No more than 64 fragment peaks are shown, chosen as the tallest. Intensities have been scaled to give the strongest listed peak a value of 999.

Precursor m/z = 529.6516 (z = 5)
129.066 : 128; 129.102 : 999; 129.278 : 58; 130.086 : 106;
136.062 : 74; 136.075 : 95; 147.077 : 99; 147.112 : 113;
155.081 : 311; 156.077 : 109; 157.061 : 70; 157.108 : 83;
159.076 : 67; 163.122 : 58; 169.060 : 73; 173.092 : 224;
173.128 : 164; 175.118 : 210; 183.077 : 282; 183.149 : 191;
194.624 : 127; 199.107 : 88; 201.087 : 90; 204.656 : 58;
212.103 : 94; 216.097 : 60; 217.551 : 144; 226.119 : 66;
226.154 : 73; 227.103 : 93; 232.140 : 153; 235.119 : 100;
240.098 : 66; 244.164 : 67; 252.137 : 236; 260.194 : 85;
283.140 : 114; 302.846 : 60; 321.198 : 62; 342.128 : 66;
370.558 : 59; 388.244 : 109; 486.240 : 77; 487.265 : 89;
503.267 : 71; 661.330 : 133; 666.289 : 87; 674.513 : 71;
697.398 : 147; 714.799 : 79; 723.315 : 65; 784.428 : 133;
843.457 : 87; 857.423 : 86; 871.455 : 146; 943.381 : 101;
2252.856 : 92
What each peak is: 175.118: y1 | 232.140: y2 | 388.244: y3 | 194.624: y3²⁺ | 130.086: y3³⁺ | 503.267: y4 | 252.137: y4²⁺ | 723.315: y13²⁺ | 201.087: b2 | 157.108: y1-H2O | 486.240: y4-NH3 | 666.289: y12-NH3²⁺ | 714.799: y13-NH3²⁺ | 183.077: b2-H2O | 240.098: b3-H2O | 173.092: a2 | 216.097: internal-GAS | 342.128: internal-PED | 487.265: internal-SDRK
Hits:
1. EAGASSSDRKPIPEDEGGSRDDRGR (prob. 90%)
Formula: C103H170N38O44
Monoisotopic mass: 2643.2233 Da
Bond coverage: 6 of 24
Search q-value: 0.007
Residues whose order the peaks leave open: E1-A2, G3-I12, P13-D21

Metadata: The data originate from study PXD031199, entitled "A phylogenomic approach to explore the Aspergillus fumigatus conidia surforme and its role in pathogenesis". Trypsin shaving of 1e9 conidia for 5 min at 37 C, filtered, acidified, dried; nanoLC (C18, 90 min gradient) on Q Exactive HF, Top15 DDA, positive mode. The sample was digested using trypsin. Data acquired on Q Exactive HF.